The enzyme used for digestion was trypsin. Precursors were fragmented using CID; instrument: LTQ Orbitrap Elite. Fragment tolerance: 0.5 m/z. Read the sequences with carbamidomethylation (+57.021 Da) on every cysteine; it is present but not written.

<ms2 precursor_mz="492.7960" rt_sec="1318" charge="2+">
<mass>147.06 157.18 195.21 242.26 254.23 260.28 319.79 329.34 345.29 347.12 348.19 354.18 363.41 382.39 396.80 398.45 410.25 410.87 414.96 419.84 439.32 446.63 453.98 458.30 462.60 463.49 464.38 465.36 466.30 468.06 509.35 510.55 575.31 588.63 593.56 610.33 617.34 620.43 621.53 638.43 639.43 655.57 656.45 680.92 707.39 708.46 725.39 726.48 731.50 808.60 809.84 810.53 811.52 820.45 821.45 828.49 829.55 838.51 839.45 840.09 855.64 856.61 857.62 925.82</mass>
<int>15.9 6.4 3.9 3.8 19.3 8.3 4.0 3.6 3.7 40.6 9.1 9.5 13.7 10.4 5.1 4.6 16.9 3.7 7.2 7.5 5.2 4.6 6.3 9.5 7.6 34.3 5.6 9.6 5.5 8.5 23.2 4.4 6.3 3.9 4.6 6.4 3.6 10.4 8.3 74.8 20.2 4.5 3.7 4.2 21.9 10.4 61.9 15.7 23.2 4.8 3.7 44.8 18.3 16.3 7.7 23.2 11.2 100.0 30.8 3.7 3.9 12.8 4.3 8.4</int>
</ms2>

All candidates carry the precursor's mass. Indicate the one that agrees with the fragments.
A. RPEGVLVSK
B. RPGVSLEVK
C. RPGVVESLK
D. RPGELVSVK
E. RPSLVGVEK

RPGVVESLK, listed as C. In terms of matched b and y ions, the counts are 8 for A, 10 for B, 16 for C, 7 for D and 9 for E.

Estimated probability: 0.99
Marked peaks: 147.06 [y1] | 260.28 [y2] | 347.12 [y3] | 575.31 [y5] | 731.50 [y7] | 828.49 [y8] | 414.96 [y8++] | 254.23 [b2] | 410.25 [b4] | 509.35 [b5] | 638.43 [b6] | 725.39 [b7] | 363.41 [b7++] | 838.51 [b8] | 242.26 [y2-H2O] | 458.30 [y4-H2O] | 620.43 [b6-H2O] | 707.39 [b7-H2O] | 820.45 [b8-H2O] | 810.53 [a8 or y8-H2O] | 510.55 [b5 isotope] | 639.43 [b6 isotope] | 708.46 [b7-H2O isotope] | 726.48 [b7 isotope] | 829.55 [y8 isotope] | 839.45 [b8 isotope]